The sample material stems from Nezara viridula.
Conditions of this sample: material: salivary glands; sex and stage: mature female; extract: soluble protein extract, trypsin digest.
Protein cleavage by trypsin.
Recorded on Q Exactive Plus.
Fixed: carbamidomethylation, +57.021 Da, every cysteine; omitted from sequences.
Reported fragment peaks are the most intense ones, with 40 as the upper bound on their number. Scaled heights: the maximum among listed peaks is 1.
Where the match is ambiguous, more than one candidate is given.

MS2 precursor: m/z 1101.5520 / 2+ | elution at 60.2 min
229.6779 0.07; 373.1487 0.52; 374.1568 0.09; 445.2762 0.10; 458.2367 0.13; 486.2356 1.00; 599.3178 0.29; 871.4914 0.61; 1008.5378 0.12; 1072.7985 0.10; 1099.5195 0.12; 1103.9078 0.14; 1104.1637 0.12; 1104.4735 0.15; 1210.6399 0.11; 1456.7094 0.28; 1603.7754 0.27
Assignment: [Gln->pyro-Glu]-QNFLLFDMTTHPLTDNLAK [0.90]
PTMs: cyclisation to pyroglutamate on the N-terminus | Chemical formula: C100H152N24O30S | Calculated monoisotopic mass: 2201.0827 Da | Precursor mass error: +3.1 ppm | Matched intensity: 81% | Bonds covered: 8 of 18 | From protein: Golgi phosphoprotein 3 (NEZAVI_LOCUS3901, A0A9P0EDP0) | Residues: 179-197 | Organism: Nezara viridula | Measured neutral mass: 2201.089 Da | Order not shown by the fragments: Q1-F3, D7-M8, P12-D15, N16-K19
Peak identities: 445.28 = y4+; 871.49 = y8+; 1008.54 = y9+; 1210.64 = y11+; 1456.71 = y13+; 1603.78 = y14+; 373.15 = b3+; 486.24 = b4+; 599.32 = b5+; 458.24 = a4+